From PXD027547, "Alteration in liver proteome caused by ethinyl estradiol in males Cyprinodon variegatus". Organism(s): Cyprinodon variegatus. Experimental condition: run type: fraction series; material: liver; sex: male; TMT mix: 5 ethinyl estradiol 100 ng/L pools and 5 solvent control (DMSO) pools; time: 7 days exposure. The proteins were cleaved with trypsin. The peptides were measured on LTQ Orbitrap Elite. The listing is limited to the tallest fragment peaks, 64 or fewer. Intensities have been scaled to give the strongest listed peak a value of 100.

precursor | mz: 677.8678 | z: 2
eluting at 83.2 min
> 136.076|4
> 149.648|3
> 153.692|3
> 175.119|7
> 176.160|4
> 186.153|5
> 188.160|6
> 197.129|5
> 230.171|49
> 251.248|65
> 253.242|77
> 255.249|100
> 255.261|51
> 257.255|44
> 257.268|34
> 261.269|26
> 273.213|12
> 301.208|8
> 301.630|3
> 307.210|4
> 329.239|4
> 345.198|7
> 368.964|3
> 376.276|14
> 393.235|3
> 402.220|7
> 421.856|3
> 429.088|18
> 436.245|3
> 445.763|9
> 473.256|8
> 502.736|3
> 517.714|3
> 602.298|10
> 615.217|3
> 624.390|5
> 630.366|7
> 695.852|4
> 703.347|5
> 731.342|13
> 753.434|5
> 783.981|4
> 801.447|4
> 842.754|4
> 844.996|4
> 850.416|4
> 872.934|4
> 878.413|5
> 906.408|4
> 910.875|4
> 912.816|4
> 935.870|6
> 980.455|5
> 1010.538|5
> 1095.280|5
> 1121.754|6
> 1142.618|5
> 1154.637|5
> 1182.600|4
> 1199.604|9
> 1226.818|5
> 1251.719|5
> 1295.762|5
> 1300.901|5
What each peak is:
376.276,y1 +K[TMT6plex]
624.390,y3 +FT
753.434,y4 +E
1010.538,y7 +GAE
345.198,b1 +[TMT6plex]-D
402.220,b2 +G
473.256,b3 +A
602.298,b4 +E
731.342,b5 +E
878.413,b6 +F
703.347,a5
850.416,a6
230.171,tag ion
Proposed sequence: [TMT6plex]-DGAEEFTK[TMT6plex] - 90%
Chemical formula: C54[13C]8H97N11[15N]2O20
Calculated monoisotopic mass: 1353.7182 Da
Explained intensity: 18%
Cleavages seen: 7 of 7
From protein: RNA-binding protein PNO1 (A0A3Q2CRQ0)
Protein positions: 19-26
Taxon: Cyprinodon variegatus
Measured neutral mass: 1353.721 Da